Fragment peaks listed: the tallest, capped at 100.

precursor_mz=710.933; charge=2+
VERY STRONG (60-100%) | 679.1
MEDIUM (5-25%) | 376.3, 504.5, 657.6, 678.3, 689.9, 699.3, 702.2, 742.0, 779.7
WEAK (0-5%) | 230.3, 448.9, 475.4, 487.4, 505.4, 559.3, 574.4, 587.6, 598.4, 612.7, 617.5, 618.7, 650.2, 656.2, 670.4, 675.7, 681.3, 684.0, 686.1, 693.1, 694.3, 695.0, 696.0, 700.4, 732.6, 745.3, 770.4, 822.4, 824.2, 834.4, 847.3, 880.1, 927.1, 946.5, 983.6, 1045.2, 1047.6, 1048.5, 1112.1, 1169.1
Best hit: (tmt)-NSGVLM(ox)VVK(tmt)
Reliability: very likely
Lower-ranked matches: -
Mods: a TMT 6/10/11-plex tag on the N-terminus, oxidation on M6 and a TMT 6/10/11-plex tag on K9
Molecular formula: C57[13C]8H115N13[15N]2O17S
Matched intensity: 3%
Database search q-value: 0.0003
Protein: COX assembly mitochondrial protein homolog (CMC1, Q7Z7K0)
Protein's organism: Homo sapiens
Neutral mass: 1419.851 Da
Fragment matches: 376.3 [y1]; 587.6 [b4]

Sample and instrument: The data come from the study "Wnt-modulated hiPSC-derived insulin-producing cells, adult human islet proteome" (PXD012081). Sampled organism(s): Homo sapiens. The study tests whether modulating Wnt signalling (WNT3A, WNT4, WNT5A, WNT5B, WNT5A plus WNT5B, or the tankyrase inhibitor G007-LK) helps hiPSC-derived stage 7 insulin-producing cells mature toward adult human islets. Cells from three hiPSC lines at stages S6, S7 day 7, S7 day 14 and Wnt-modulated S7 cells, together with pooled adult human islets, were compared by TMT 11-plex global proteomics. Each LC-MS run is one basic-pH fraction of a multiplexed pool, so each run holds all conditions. Sample conditions: run type: fraction series; material: hiPSC-derived pancreatic endocrine cells and adult pancreatic islets (mixed in TMT pool); extract: basic pH reversed-phase peptide fraction. Enzymatic digestion was performed using trypsin. Data were collected with CID fragmentation on Orbitrap Fusion. Fragment m/z values are accurate only to about 0.5.